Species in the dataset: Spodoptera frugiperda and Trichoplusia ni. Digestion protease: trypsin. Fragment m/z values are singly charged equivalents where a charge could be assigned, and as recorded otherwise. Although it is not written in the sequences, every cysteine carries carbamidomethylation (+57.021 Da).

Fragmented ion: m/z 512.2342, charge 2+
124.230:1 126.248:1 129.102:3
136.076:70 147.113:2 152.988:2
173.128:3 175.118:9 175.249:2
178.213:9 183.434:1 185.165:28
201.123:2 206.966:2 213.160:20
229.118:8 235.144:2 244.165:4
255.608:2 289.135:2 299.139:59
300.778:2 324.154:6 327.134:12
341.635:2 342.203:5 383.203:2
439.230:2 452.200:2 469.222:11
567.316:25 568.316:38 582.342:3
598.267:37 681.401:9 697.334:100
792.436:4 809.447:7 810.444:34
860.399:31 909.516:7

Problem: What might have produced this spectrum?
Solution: YYVEYMR
Match probability: 0.99
Also possible: -

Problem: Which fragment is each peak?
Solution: 136.076 immonium Y, 175.118 y1, 201.123 int VE-CO, 229.118 int VE, 289.135 y2-NH3, 299.139 a2, 327.134 b2, 452.200 y3-NH3, 469.222 y3, 598.267 y4, 697.334 y5, 860.399 y6

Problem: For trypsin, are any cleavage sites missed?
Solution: None.

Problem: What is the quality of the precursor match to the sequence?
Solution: The calculated value is m/z 512.2339, and the resulting error is +0.7 ppm.